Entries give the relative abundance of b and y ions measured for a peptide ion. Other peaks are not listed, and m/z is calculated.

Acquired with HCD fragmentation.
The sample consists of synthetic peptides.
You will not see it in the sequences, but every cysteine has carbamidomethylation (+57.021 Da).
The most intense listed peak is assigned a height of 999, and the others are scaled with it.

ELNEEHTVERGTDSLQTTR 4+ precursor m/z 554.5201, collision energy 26
1) 658.315 / 999 [y17+++]
2) 505.273 / 710 [y4]
3) 377.214 / 584 [y3]
4) 620.301 / 227 [y16+++]
5) 577.287 / 160 [y15+++]
6) 732.376 / 87 [y13++]
7) 696.010 / 84 [y18+++]
8) 647.305 / 82 [b17+++]
9) 534.273 / 71 [y14+++]
10) 632.318 / 70 [y11++]
11) 253.140 / 68 [y4++]
12) 799.358 / 64 [b14++]
13) 276.167 / 62 [y2]
14) 855.900 / 58 [b15++]
15) 800.906 / 45 [y14++]
16) 175.119 / 45 [y1]
17) 243.134 / 39 [b2]
18) 681.852 / 37 [y12++]
19) 189.111 / 29 [y3++]
20) 309.682 / 25 [y5++]
21) 705.389 / 24 [y6]
22) 865.427 / 23 [y15++]
23) 618.357 / 20 [y5]
24) 820.416 / 15 [y7]
25) 698.329 / 7 [b12++]
26) 567.797 / 6 [y10++]
27) 357.177 / 4 [b3]

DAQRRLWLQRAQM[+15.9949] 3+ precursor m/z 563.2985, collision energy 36
1) 166.053 / 999 [y1]
2) 314.170 / 476 [b5++]
3) 520.293 / 448 [b8++]
4) 187.071 / 414 [b2]
5) 584.323 / 406 [b9++]
6) 649.309 / 332 [y5]
7) 697.892 / 279 [b11++]
8) 761.921 / 154 [b12++]
9) 463.751 / 143 [b7++]
10) 531.282 / 138 [y8++]
11) 521.250 / 135 [y4]
12) 751.412 / 112 [y11++]
13) 609.332 / 91 [y9++]
14) 948.472 / 90 [y7]
15) 370.712 / 85 [b6++]
16) 740.416 / 63 [b6]
17) 294.112 / 59 [y2]

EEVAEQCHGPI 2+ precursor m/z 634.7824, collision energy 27
1) 911.404 / 999 [y8]
2) 840.367 / 552 [y7]
3) 259.092 / 509 [b2]
4) 1010.472 / 402 [y9]
5) 711.324 / 337 [y6]
6) 505.740 / 255 [y9++]
7) 583.266 / 220 [y5]
8) 358.161 / 175 [b3]
9) 456.206 / 153 [y8++]
10) 423.235 / 105 [y4]
11) 429.198 / 63 [b4]
12) 229.155 / 55 [y2]
13) 1040.410 / 46 [b9]
14) 286.176 / 38 [y3]
15) 558.241 / 34 [b5]
16) 420.687 / 31 [y7++]
17) 356.166 / 22 [y6++]
18) 983.389 / 18 [b8]
19) 570.261 / 16 [y10++]

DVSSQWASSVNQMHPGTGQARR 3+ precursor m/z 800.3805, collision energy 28
1) 941.958 / 999 [y17++]
2) 848.918 / 876 [y16++]
3) 813.400 / 579 [y15++]
4) 1093.019 / 550 [y20++]
5) 1005.987 / 292 [y18++]
6) 1049.503 / 281 [y19++]
7) 215.103 / 231 [b2]
8) 421.733 / 223 [y8++]
9) 769.884 / 167 [y14++]
10) 302.135 / 140 [b3]
11) 703.305 / 105 [b6]
12) 175.119 / 85 [y1]
13) 517.225 / 78 [b5]
14) 676.834 / 59 [y12++]
15) 726.368 / 58 [y13++]

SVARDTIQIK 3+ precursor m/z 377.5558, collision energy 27
1) 472.780 / 999 [y8++]
2) 522.314 / 111 [y9++]
3) 187.108 / 63 [b2]
4) 147.113 / 57 [y1]
5) 260.197 / 41 [y2]
6) 630.321 / 19 [b6]
7) 388.255 / 17 [y3]
8) 437.261 / 13 [y7++]
9) 501.340 / 9 [y4]
10) 717.414 / 8 [y6]
11) 602.387 / 4 [y5]
12) 743.405 / 3 [b7]
13) 315.664 / 3 [b6++]
14) 258.145 / 2 [b3]
15) 207.627 / 1 [b4++]

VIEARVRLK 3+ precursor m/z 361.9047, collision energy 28
1) 492.819 / 999 [y8++]
2) 436.277 / 675 [y7++]
3) 371.756 / 224 [y6++]
4) 213.160 / 22 [b2]
5) 147.113 / 19 [y1]
6) 515.366 / 12 [y4]

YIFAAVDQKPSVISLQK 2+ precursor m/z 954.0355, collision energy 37
1) 277.155 / 999 [b2]
2) 871.525 / 771 [y8]
3) 424.223 / 418 [b3]
4) 475.287 / 409 [y4]
5) 275.171 / 210 [y2]
6) 495.260 / 184 [b4]
7) 588.372 / 177 [y5]
8) 566.297 / 149 [b5]
9) 999.620 / 146 [y9]
10) 1242.705 / 141 [y11]
11) 147.113 / 129 [y1]
12) 388.255 / 125 [y3]
13) 1341.774 / 76 [y12]
14) 1127.678 / 75 [y10]
15) 1412.811 / 61 [y13]
16) 687.440 / 57 [y6]
17) 1483.848 / 52 [y14]
18) 774.472 / 48 [y7]
19) 665.366 / 46 [b6]
20) 780.393 / 28 [b7]
21) 760.411 / 26 [b14++]
22) 706.909 / 25 [y13++]
23) 567.303 / 24 [b10++]
24) 1630.916 / 21 [y15]
25) 621.856 / 21 [y11++]
26) 908.451 / 15 [b8]

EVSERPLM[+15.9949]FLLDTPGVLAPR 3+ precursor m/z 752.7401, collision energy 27
1) 709.436 / 999 [y7]
2) 925.510 / 431 [y9]
3) 355.221 / 403 [y7++]
4) 553.271 / 290 [b9++]
5) 1038.594 / 281 [y10]
6) 1218.619 / 234 [b10]
7) 810.483 / 209 [y8]
8) 774.392 / 199 [b13++]
9) 609.813 / 196 [b10++]
10) 1105.535 / 160 [b9]
11) 1014.551 / 147 [y18++]
12) 229.118 / 124 [b2]
13) 612.383 / 123 [y6]
14) 958.466 / 111 [b8]
15) 456.293 / 102 [y4]
16) 343.209 / 99 [y3]
17) 479.737 / 93 [b8++]
18) 405.745 / 87 [y8++]
19) 1547.777 / 83 [b13]
20) 272.172 / 80 [y2]
21) 666.355 / 77 [b11++]
22) 601.294 / 77 [b5]
23) 723.869 / 72 [b12++]
24) 1331.703 / 60 [b11]
25) 555.361 / 36 [y5]
26) 1446.730 / 34 [b12]
27) 175.119 / 34 [y1]
28) 1151.678 / 28 [y11]